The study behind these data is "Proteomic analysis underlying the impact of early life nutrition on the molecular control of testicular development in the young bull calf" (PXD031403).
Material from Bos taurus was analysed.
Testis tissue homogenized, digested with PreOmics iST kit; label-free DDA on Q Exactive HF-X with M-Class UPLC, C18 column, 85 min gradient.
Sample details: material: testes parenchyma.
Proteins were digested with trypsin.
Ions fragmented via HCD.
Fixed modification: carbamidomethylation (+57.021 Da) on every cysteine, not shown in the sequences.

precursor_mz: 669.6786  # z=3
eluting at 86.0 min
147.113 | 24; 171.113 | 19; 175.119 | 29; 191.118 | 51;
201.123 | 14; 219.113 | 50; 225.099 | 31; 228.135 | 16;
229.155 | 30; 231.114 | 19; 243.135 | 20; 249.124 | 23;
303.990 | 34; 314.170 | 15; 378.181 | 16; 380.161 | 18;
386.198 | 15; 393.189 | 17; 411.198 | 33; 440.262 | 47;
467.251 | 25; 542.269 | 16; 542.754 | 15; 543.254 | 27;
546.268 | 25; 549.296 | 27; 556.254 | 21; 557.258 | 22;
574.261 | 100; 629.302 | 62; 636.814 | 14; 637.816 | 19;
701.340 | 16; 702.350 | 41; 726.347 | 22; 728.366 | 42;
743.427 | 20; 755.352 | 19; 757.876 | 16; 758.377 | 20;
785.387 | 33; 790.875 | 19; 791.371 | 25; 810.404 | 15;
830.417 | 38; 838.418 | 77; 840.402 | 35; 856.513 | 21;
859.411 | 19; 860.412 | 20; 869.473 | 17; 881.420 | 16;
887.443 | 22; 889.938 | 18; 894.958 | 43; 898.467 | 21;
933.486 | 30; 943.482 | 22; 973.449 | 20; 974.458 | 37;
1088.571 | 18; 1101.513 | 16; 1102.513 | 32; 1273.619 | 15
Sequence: FAIGSQVSEHSIIQDFTK (prob. 90%)
Mods: none
Elemental formula: C90H139N23O29
Calculated mass: 2006.0109 Da
Backbone bonds with an ion: 4 of 17
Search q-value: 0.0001
Fragment annotation: 147.113 y1, 191.118 a2, 219.113 b2, 467.251 y8-H2O++, 757.876 y13-NH3++, 758.377 y13-NH3++ iso1, 838.418 y15++, 894.958 y16++, 1088.571 y9